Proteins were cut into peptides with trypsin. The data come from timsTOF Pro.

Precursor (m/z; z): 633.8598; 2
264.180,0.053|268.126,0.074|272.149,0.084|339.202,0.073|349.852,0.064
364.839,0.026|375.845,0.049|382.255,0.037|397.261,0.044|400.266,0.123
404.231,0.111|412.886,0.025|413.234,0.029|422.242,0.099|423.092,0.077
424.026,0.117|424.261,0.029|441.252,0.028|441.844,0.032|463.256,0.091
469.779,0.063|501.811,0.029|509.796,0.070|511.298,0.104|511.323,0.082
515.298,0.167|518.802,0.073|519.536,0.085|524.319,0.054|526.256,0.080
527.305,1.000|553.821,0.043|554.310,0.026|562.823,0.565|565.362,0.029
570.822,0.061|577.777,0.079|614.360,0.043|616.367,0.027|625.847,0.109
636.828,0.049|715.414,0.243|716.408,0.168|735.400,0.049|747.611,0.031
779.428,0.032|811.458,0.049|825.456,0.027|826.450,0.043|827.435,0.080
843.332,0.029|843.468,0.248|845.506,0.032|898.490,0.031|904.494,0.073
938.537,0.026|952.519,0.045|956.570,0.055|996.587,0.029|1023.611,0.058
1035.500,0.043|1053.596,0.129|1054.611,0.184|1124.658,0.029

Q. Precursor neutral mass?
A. With 1.00728 as the proton mass, (m/z − 1.00728) × 2 = 1265.705 Da.

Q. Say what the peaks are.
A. 339.202 (int(PLQ)) | 382.255 (y3-H2O) | 400.266 (y3) | 413.234 (y7-H2O++) | 422.242 (y7++) | 424.261 (b5) | 469.779 (y8-H2O++) | 515.298 (y4) | 518.802 (y9-NH3++) | 527.305 (y9++) | 553.821 (y10-H2O++) | 554.310 (y10-NH3++) | 562.823 (y10++) | 614.360 (y5) | 715.414 (y6) | 735.400 (b8-NH3) | 825.456 (y7-H2O) | 826.450 (y7-NH3) | 843.468 (y7) | 938.537 (y8-H2O) | 956.570 (y8) | 1053.596 (y9) | 1124.658 (y10)

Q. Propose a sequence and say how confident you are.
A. AAAPLQTVDRPK, probability 0.99

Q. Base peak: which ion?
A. The signal at m/z 527.305 corresponds to y9++, namely the last 9 residues (PLQTVDRPK), charge 2+.

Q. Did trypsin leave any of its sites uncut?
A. None were missed.

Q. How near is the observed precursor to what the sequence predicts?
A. The calculated m/z comes out at 633.8619, for an error of -3.3 ppm.